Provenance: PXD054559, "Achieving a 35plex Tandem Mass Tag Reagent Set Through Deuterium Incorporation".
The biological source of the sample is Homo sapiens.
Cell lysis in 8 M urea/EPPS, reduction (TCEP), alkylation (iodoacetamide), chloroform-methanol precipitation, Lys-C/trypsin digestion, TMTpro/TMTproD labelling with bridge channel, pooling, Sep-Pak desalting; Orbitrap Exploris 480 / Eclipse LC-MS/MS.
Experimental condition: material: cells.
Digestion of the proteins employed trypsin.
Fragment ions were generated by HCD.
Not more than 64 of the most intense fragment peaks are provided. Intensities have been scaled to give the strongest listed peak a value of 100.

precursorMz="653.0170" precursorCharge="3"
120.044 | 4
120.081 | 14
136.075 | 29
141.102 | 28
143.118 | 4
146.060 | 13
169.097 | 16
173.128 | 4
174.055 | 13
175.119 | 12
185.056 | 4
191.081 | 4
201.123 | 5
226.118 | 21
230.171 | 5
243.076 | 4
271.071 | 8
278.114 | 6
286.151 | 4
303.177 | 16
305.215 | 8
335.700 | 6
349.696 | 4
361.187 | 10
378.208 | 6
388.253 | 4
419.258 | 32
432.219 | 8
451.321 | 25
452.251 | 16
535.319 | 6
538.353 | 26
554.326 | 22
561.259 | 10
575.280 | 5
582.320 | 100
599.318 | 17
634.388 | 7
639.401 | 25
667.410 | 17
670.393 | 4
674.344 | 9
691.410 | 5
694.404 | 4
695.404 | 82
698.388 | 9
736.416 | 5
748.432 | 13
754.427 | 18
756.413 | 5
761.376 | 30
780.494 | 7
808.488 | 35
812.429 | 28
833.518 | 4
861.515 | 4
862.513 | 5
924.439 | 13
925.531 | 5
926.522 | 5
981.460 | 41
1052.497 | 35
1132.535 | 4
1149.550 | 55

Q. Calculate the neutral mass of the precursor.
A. Evaluating 3 × (m/z − 1.00728) gives 1956.029 Da.

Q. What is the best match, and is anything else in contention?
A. (+304.21)-NYLLPAGYSLEEQR
P(correct): 99%

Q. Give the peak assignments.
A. immonium Y at 136.08, PA-CO internal at 141.10, PA internal at 169.10, SL-CO internal at 173.13, y1 at 175.12, SL internal at 201.12, PAG internal at 226.12, y2-NH3 at 286.15, y2 at 303.18, tag ion at 305.22, b1 at 419.26, y3 at 432.22, a2 at 554.33, y4 at 561.26, y10^2 at 575.28, b2 at 582.32, a3 at 667.41, y5 at 674.34, b3 at 695.40, y6 at 761.38, a4 at 780.49, b4 at 808.49, y7 at 924.44, y8 at 981.46, y9 at 1052.50, y10 at 1149.55

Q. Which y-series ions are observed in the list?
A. y1, y2, y3, y4, y5, y6, y7, y8, y9 and y10.

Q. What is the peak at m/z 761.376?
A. The annotation at m/z 761.376 is y6, which stands for the last 6 residues (SLEEQR), charge 1+.

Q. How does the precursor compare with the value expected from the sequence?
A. The calculated m/z comes out at 653.0165, for an error of +0.7 ppm.